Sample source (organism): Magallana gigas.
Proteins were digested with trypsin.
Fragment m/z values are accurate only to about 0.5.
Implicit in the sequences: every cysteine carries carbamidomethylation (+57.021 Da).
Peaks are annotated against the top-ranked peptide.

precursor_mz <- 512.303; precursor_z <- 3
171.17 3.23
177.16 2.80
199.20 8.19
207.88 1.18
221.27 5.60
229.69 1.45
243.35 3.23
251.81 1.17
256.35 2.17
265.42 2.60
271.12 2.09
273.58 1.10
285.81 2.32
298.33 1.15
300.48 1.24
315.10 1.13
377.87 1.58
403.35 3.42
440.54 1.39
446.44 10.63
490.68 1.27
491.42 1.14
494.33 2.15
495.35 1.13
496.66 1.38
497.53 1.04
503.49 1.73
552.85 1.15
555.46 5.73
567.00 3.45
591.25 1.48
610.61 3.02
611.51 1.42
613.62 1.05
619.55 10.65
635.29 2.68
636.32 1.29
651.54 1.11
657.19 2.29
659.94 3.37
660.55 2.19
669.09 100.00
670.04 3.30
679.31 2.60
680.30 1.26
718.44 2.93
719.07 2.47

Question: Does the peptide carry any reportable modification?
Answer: No modifications to list.

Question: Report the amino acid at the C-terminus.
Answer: Arginine, i.e. R.

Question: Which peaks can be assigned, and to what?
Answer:
- y11^2, 669.09
- y10^2, 619.55
- y11^3, 446.44
- b2, 199.20
- b10^2, 567.00
- y3, 403.35
- a2, 171.17
- y12^2, 718.44

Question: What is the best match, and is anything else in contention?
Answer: VVVQEILHTLLDR (prob. 0.99)